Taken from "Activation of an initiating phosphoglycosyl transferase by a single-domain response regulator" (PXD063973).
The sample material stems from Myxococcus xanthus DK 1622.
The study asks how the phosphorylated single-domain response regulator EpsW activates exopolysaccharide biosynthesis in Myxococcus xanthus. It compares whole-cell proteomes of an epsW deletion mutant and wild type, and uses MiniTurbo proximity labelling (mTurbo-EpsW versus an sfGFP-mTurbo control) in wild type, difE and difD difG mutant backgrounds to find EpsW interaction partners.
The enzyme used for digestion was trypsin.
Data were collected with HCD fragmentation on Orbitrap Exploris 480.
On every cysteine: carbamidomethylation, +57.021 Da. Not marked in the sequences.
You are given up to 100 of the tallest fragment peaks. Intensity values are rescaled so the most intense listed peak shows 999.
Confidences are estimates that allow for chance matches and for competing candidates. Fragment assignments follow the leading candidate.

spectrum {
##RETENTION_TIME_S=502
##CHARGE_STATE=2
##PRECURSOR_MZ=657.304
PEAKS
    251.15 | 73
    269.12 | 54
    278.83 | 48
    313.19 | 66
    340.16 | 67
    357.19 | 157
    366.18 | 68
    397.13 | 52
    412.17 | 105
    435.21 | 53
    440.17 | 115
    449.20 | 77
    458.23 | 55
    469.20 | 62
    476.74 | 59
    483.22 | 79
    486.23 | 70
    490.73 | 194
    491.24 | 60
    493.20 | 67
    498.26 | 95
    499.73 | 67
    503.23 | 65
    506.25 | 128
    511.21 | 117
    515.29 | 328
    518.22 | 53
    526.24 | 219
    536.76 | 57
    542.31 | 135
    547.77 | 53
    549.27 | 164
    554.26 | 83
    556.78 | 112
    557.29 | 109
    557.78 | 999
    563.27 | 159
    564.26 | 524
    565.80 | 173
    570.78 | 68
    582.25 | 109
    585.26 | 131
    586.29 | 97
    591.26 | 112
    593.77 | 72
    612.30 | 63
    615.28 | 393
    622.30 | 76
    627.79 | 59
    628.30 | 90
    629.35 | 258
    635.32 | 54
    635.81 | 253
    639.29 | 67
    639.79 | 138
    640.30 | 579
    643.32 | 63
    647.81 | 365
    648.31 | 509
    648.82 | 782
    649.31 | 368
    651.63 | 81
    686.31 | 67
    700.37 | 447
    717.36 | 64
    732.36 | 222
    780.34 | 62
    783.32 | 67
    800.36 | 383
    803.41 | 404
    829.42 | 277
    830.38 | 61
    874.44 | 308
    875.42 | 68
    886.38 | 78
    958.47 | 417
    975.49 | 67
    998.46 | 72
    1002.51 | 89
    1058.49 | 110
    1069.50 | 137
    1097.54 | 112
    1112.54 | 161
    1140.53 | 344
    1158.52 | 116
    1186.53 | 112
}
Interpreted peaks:
* 803.41 = y8
* 874.44 = y9
* 732.36 = y7
* 526.24 = y11-17^2
* 563.27 = y12^2
* 506.25 = y10^2
* 511.21 = b6
* 440.17 = b5
* 582.25 = b7
* 412.17 = a5
* 554.26 = a7
* 483.22 = a6
* 493.20 = b6-18
Peptide call: GMGGHAAGEVASNR (more likely than not, 80%)